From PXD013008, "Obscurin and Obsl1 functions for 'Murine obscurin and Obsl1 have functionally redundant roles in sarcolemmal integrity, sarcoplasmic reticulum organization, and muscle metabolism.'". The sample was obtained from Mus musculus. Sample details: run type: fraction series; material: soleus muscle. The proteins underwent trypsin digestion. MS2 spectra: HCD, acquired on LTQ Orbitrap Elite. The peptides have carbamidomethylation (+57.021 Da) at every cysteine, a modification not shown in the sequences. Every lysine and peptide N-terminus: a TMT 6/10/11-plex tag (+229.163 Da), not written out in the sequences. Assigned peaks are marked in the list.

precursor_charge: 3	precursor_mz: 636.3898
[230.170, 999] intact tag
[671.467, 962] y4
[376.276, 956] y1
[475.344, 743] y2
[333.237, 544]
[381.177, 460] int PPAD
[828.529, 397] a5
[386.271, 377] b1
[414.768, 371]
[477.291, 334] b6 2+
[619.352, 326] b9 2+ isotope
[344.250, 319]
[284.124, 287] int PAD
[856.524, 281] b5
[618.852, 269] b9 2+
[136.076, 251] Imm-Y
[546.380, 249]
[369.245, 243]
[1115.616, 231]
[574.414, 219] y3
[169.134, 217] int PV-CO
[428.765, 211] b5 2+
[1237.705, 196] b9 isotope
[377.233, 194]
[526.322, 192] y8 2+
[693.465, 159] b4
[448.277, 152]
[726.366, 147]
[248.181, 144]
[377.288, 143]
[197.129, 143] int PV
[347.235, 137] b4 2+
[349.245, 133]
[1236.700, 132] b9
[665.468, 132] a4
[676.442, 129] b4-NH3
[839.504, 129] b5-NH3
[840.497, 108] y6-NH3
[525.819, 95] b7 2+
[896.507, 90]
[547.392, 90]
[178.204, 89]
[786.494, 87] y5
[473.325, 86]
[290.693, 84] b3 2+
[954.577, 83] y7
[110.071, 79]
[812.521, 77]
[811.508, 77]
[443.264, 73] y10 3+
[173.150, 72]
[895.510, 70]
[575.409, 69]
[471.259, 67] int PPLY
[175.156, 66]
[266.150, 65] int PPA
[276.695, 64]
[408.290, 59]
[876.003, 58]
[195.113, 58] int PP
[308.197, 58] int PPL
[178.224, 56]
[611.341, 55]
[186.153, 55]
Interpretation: RPPLYPPADPVVK
Confidence: 0.99
Next best: none
Mods: only the fixed ones
Molecular formula: C85[13C]8H149N19[15N]2O21
Theoretical neutral mass: 1906.1446 Da
Precursor error: +1.6 ppm
Explained intensity: 70%
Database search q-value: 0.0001
From protein: Obscurin (Obscn, A2AAJ9)
Position in protein: 508-520
Species: Mus musculus
Observed mass: 1906.148 Da
Apparently also in the isolation window: FAYDGLK (2+), giving b2 (448.28), y3 (546.38), b3 (611.34), b4 (726.37), y6 (895.51)